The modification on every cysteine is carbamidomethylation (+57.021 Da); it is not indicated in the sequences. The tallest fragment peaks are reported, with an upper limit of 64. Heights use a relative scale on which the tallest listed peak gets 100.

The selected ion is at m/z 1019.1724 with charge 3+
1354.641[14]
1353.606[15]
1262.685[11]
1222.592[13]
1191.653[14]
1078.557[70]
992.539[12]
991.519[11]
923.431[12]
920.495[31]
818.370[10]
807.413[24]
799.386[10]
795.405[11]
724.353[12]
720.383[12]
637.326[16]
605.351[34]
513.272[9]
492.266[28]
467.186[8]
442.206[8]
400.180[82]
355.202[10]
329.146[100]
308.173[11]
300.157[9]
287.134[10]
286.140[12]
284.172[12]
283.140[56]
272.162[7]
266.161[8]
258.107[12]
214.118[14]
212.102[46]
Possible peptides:
#1 (carb)-VADALTNAVAHVDDM(ox)PNALSALSDLHAHK: 65%
#2 (carb)-VADALTNAVAHVDDMP(ox)NALSALSDLHAHK: 20%
Source protein: Hemoglobin subunit alpha (HBA1, P69905)
Location: 63-91
Species: Homo sapiens
Observed mass: 3054.495 Da
What each peak is for the first candidate: {"284.172": "y2", "355.202": "y3", "492.266": "y4", "605.351": "y5", "720.383": "y6", "807.413": "y7", "920.495": "y8", "991.519": "y9", "1078.557": "y10", "1191.653": "y11", "1262.685": "y12", "214.118": "b2", "329.146": "b3", "400.180": "b4", "513.272": "b5", "799.386": "b8", "266.161": "y2-H2O", "212.102": "int(PN)", "258.107": "int(ADA)", "272.162": "int(ALS)", "283.140": "int(PNA)", "287.134": "int(TNA)", "300.157": "int(DAL)", "308.173": "int(VAH)", "467.186": "int(HVDD)"}

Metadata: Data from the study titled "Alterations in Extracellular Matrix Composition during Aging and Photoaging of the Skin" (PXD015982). The sample under study is from Homo sapiens. Conditions of this sample: material: skin, inner arm (sun-protected); extract: cellular fraction (NaCl/CHAPS). Enzyme used for proteolysis: trypsin. Instrument: LTQ Orbitrap Velos.